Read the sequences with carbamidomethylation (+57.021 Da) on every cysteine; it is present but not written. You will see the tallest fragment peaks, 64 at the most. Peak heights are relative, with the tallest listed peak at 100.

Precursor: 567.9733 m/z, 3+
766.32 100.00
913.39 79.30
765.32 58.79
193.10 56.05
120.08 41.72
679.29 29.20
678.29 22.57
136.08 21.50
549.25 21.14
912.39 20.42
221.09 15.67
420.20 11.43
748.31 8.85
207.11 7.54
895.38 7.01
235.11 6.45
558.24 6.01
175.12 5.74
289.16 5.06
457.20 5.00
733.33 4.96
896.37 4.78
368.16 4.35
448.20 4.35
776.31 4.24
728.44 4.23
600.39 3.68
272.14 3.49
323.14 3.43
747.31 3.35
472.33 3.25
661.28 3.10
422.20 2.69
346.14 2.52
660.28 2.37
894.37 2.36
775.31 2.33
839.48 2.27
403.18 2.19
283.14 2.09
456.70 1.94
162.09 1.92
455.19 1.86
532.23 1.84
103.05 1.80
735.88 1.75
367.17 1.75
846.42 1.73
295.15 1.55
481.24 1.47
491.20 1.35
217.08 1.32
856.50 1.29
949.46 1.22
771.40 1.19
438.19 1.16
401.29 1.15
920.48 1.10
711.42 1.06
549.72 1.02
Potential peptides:
  DHHTLEIQQQALLR: very likely
Modified residues: none
Molecular formula: C73H120N24O23
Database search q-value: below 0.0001
Source protein: Centrosome and spindle pole-associated protein 1 (CSPP1, Q1MSJ5)
Residues: 1037-1050
Peak identities:
* 175.12 = y(1)
* 367.17 = b(6)++
* 401.29 = y(3)
* 472.33 = y(4)
* 491.20 = b(4)
* 600.39 = y(5)
* 711.42 = y(6)-NH3
* 728.44 = y(6)
* 733.33 = b(6)
* 839.48 = y(7)-NH3
* 846.42 = b(7)
* 856.50 = y(7)
Another precursor seems to contribute: GYFSEEMNR/2 at m/z 566.74, with b(2) 221.09, y(2) 289.16, b(3) 368.16, y(3) 420.20, b(4) 455.19, y(4) 549.25, y(5) 678.29, y(6) 765.32, y(7) 912.39

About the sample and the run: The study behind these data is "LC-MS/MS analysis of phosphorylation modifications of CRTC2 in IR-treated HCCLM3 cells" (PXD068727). Source organism: Homo sapiens. The sample: strain: HCCLM3; material: cells; treatment: ionizing irradiation; extract: CRTC2 pull-down, tryptic digest. The sample was digested using trypsin. Instrument: Orbitrap Eclipse; fragmentation: HCD.